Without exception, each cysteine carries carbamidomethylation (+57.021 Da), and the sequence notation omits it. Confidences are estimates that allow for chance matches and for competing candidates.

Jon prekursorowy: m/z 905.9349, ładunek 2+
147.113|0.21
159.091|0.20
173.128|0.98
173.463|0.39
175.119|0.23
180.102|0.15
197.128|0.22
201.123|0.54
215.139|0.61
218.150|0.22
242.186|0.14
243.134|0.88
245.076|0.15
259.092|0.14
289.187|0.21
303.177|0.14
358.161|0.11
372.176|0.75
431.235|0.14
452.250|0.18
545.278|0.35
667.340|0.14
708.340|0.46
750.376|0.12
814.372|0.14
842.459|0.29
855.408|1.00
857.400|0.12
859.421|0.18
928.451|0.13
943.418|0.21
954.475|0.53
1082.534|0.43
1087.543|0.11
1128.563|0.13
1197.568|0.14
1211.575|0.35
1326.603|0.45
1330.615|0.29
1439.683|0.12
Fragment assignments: {"175.119": "y1", "303.177": "y2", "431.235": "y3", "545.278": "y4", "708.340": "y5", "855.408": "y6", "954.475": "y7", "1082.534": "y8", "1211.575": "y9", "1326.603": "y10", "1439.683": "y11", "243.134": "b2", "372.176": "b3", "215.139": "a2", "245.076": "int DE", "259.092": "int EE", "358.161": "int EID"}
Peptide: LEEIDEQVFYNQQR, probability 99%
Mods: none
Monoisotopic mass: 1809.8533 Da
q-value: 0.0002
Order not fixed by the main ion series: L1-E2

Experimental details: Cleaved with trypsin. MS instrument: Orbitrap Fusion | fragmentation: HCD.